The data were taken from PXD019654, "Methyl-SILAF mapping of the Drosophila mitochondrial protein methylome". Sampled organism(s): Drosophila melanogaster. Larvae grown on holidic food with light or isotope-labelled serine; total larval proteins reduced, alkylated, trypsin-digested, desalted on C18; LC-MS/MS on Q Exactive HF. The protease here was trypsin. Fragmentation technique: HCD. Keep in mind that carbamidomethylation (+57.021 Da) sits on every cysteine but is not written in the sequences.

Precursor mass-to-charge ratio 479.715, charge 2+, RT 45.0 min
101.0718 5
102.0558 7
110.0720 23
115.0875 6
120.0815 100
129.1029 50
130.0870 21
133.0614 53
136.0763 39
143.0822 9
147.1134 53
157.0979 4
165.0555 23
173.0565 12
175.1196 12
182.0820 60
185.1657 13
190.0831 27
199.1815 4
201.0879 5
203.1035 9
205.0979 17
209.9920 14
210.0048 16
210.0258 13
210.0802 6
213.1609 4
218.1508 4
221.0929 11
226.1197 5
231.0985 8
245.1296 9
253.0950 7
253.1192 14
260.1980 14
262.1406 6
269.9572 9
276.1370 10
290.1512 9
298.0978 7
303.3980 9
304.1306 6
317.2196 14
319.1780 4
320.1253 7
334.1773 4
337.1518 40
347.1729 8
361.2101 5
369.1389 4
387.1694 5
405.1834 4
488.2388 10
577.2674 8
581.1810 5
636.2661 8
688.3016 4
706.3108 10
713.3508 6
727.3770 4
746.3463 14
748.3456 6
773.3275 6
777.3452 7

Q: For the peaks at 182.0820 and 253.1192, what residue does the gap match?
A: The match is alanine (A): gap 71.0372, residue mass 71.0371.

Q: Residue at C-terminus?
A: Y = tyrosine.

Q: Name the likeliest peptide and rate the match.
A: M[+15.9949]KETAEAY
Assignment confidence: 99%
Close rivals: none

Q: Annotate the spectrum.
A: imm. E 102.0558, imm. Y 136.0763, y1 182.0820, y2 253.1192, b2 276.1370, b3-H2O 387.1694, b3 405.1834, b5 577.2674, b6-H2O 688.3016, b6 706.3108, b7-CH4SO 713.3508, b7 777.3452

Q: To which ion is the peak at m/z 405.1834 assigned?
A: m/z 405.1834, ion b3, the first 3 residues (MKE), charge 1+.

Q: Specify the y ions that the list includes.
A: y1 and y2.

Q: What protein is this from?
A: Heat shock protein 68 (Hsp68, O97125), residues 124 to 131; the same sequence is also encoded elsewhere (other genes: 8).